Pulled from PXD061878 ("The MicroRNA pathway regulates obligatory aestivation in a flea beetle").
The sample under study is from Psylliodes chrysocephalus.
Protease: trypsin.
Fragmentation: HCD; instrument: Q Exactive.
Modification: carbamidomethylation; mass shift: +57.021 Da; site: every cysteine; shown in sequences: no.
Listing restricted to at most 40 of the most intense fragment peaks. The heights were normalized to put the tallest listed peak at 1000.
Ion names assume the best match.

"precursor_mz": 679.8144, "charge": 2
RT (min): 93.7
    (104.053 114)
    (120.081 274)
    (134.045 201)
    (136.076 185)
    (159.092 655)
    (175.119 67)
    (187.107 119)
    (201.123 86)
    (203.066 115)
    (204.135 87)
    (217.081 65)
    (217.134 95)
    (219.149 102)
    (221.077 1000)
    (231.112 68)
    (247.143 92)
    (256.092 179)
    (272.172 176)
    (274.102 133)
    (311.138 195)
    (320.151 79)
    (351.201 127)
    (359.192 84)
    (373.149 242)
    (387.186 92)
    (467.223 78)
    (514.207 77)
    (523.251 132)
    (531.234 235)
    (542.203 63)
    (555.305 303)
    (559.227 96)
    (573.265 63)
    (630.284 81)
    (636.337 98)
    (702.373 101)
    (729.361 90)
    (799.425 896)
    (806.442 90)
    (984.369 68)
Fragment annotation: 120.081: imm. F, 134.045: y1, 136.076: imm. Y, 159.092: imm. W, 187.107: int(VS), 203.066: y2-H2O, 217.081: b2, 219.149: int(FV-CO), 221.077: y2, 247.143: int(FV), 256.092: b3-H2O, 274.102: b3, 311.138: int(YF), 320.151: y3, 359.192: a4, 387.186: b4, 573.265: b5, 630.284: b6, 729.361: b7
Peptide call: DTGLWGVYFVSD
Probability: 99%
PTMs: none | Error: -3.5 ppm | Explained intensity: 54% | Cleavages seen: 9 of 11 | Source protein: Mitochondrial-processing peptidase subunit beta (PSYICH_LOCUS8300, A0A9P0CSJ0) | Organism: Psylliodes chrysocephalus | Observed mass: 1357.614 Da | Order taken from the database: D1-T2, Y8-F9